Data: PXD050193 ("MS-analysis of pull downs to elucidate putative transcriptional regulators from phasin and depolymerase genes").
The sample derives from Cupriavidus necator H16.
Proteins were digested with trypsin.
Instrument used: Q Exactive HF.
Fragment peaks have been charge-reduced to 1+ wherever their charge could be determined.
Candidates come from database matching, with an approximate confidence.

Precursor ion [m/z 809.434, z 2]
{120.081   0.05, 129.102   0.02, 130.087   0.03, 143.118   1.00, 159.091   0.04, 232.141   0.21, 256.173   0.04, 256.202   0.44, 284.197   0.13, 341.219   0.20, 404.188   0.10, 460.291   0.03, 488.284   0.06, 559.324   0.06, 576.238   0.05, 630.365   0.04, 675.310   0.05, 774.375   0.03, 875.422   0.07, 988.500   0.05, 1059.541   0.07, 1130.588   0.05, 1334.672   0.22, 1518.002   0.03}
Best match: [Carbamidomethyl]-ILGFAALTVVGDGDGR
Reliability: 70%
Next best: other 30%
Measured neutral mass: 1616.853 Da
Assignments: 232.14 (y2), 404.19 (y4), 576.24 (y6), 675.31 (y7), 774.38 (y8), 875.42 (y9), 988.50 (y10), 1059.54 (y11), 1130.59 (y12), 1334.67 (y14), 284.20 (b2), 341.22 (b3), 488.28 (b4), 559.32 (b5), 630.37 (b6), 143.12 (a1), 256.20 (a2), 460.29 (a4), 120.08 (imm(F))